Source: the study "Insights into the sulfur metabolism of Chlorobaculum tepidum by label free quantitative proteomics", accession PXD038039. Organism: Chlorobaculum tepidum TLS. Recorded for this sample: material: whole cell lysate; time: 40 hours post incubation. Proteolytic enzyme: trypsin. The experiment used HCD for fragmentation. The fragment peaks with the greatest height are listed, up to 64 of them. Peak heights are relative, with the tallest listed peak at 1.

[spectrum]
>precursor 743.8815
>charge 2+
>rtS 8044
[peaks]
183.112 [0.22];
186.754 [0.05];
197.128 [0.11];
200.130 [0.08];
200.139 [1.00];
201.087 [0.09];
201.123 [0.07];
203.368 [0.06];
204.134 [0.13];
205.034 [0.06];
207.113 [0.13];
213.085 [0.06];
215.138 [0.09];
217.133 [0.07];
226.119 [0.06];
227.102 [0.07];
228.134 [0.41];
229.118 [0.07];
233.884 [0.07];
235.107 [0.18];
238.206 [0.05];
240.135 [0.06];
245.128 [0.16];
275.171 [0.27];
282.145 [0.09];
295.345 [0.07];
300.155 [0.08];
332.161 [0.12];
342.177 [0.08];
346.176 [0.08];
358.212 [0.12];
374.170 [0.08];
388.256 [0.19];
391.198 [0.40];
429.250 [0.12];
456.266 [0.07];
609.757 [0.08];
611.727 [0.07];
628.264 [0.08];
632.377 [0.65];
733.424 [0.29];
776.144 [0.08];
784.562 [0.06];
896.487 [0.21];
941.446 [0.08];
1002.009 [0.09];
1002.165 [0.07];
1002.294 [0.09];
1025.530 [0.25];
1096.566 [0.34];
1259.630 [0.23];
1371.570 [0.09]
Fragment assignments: a2 = 200.139, internal AE = 201.087, y2 = 204.134, internal YA-CO = 207.113, internal PF-CO = 217.133, b2 = 228.134, internal YA = 235.107, internal PF = 245.128, y3 = 275.171, internal TPF = 346.176, y7-H2O²⁺ = 358.212, b3-NH3 = 374.170, y4 = 388.256, b3 = 391.198, internal PFLA = 429.250, y6 = 632.377, y7 = 733.424, y8 = 896.487, y9 = 1025.530, y10 = 1096.566, y11 = 1259.630
Proposed sequence: NLYAEYTPFLAGK
ID confidence: almost certain, 99%
Elemental formula: C71H103N15O20; Calculated mass: 1485.7504 Da; Share of listed intensity explained: 69%; Bonds covered: 9 of 12; Source protein: histidine kinase (CT1358, Q8KCQ5); Residues: 418-430; Taxon: Chlorobaculum tepidum; Observed mass: 1485.748 Da; Residues whose order the peaks leave open: N1-L2, P8-F9, G12-K13